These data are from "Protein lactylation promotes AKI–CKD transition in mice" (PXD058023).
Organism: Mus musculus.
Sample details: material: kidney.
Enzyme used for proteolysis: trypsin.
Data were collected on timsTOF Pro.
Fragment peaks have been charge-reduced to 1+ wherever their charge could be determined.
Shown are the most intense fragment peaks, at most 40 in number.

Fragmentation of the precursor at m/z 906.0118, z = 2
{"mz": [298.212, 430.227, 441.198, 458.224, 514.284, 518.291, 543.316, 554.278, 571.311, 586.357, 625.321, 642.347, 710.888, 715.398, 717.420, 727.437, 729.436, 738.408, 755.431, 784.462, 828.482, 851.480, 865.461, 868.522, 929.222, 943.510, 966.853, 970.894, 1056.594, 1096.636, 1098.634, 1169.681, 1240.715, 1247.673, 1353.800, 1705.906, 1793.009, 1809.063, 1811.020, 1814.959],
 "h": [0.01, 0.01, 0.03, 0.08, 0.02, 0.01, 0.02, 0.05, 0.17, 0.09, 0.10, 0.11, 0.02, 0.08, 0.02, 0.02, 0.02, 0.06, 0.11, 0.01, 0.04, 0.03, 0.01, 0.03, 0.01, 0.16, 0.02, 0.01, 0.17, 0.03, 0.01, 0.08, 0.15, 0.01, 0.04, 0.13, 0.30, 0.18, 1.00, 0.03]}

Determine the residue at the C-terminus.
Lysine, symbol K.

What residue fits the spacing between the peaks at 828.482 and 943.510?
The gap equals 115.028 and corresponds to aspartate (D), which has a residue mass of 115.027.

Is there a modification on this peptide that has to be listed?
Yes, list hydroxyisobutyrylation on K3.

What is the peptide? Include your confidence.
QDK[hydroxyisobutyryl]IAILDIEPQTLK
Conf.: good, 90%

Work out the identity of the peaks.
298.212 is int(IAI); 430.227 is a3; 441.198 is b3-NH3; 458.224 is b3; 514.284 is int(DK[hydroxyisobutyryl]IA); 543.316 is a4; 554.278 is b4-NH3; 571.311 is b4; 586.357 is y5; 625.321 is b5-NH3; 642.347 is b5; 715.398 is y6; 727.437 is a6; 738.408 is b6-NH3; 755.431 is b6; 784.462 is y13(2+); 828.482 is y7; 851.480 is b7-NH3; 868.522 is b7; 943.510 is y8; 1056.594 is y9; 1096.636 is b9; 1169.681 is y10; 1240.715 is y11; 1353.800 is y12; 1811.020 is parent

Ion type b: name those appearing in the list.
b3, b4, b5, b6, b7 and b9.

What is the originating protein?
55 kDa erythrocyte membrane protein (Mpp1, P70290), residues 372 to 386.

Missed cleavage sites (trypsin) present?
No.

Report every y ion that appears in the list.
y5, y6, y7, y8, y9, y10, y11, y12 and y13.